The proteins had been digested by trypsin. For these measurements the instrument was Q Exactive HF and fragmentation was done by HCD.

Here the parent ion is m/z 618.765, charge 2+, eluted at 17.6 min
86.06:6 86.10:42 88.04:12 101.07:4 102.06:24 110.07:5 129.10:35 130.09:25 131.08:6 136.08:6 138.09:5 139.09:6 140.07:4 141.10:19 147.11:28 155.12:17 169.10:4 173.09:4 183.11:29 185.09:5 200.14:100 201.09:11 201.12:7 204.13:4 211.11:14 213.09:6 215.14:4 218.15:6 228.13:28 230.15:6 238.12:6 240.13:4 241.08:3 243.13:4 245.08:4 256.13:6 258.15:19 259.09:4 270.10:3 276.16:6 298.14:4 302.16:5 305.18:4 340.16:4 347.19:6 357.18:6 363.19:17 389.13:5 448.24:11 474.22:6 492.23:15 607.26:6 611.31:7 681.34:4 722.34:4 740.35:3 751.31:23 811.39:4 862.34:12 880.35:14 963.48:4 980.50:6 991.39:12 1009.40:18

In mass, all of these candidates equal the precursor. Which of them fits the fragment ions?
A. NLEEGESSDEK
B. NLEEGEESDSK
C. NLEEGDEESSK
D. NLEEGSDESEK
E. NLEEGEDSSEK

Choice D (NLEEGSDESEK).

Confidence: 0.99
Matched peaks:
L/I immonium: 86.10
D immonium: 88.04
E immonium: 102.06
y1-H2O+: 129.10
y1-NH3+: 130.09
y1+: 147.11
a2+: 200.14
b2-NH3+: 211.11
internal LE-CO: 215.14
b2+: 228.13
internal EE-H2O: 241.08
internal LE: 243.13
internal DE: 245.08
y2-H2O+: 258.15
internal EE: 259.09
y2+: 276.16
b3-NH3+: 340.16
b3+: 357.18
y3+: 363.19
internal EGSD: 389.13
y4-H2O+: 474.22
y4+: 492.23
y5+: 607.26
y7+: 751.31
y8-H2O+: 862.34
y8+: 880.35
y9-H2O+: 991.39
y9+: 1009.40